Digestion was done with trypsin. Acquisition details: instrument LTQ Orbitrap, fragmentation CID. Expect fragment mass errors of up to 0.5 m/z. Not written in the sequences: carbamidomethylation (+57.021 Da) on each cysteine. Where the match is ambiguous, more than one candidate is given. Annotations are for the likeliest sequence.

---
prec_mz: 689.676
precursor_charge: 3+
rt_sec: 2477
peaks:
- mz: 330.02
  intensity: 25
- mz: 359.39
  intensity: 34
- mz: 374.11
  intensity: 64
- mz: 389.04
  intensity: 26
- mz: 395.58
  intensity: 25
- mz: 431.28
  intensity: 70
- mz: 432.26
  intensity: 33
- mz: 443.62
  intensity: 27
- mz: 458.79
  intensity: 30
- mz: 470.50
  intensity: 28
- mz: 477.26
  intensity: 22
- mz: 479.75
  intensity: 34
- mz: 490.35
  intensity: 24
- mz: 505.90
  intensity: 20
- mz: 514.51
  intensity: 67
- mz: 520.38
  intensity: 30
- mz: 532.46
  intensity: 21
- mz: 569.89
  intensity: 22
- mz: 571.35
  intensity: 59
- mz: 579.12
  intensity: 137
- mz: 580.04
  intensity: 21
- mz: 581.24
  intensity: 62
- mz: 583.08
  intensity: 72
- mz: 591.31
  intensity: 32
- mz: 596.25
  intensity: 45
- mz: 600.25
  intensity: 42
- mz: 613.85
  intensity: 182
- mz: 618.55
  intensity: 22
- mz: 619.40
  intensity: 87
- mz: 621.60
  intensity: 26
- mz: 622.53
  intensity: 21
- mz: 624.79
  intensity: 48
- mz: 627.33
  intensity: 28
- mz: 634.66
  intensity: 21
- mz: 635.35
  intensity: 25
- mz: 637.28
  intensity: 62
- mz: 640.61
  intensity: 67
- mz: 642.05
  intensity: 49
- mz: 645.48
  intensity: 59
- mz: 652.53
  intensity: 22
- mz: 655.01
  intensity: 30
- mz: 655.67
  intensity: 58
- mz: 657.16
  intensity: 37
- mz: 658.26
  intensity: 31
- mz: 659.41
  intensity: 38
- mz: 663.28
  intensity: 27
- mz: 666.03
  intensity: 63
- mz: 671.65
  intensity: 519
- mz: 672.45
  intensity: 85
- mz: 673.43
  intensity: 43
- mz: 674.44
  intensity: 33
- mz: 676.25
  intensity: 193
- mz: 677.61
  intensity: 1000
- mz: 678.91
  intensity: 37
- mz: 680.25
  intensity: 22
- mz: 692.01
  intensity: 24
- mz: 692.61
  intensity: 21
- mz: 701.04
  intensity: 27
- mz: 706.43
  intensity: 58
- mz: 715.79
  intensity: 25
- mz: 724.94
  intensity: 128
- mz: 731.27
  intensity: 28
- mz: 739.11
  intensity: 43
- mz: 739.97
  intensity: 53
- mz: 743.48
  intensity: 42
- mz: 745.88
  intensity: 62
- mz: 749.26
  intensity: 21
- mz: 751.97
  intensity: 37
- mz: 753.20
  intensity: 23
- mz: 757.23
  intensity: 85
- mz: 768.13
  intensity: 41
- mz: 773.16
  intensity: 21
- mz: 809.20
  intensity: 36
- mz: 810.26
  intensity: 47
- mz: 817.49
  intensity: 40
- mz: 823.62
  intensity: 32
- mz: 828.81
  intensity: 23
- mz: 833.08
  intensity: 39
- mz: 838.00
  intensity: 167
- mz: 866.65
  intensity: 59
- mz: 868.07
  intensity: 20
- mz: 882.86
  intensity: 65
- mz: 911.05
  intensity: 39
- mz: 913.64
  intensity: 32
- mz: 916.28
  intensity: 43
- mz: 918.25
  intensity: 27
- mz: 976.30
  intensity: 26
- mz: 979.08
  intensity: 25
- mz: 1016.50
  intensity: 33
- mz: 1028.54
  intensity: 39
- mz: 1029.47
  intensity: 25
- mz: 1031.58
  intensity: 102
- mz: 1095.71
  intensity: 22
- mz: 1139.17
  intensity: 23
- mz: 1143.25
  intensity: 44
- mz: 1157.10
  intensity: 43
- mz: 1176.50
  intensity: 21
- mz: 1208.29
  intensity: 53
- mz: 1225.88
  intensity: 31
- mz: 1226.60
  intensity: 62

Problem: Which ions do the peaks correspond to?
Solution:
* 374.11 = y3 +AQR
* 431.28 = y4 +G
* 619.40 = y6 +ST
* 676.25 = y7 +G
* 757.23 = b7
* 1028.54 = b10 +EAA
* 579.12 = b11(2+) +E
* 724.94 = b14(2+) +SFG
* 613.85 = b12-18(2+)
* 1029.47 = b10 M+1

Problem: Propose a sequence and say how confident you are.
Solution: QVSTELVEAAESFGSTGAQR - 0.99

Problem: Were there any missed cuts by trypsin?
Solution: Zero missed sites.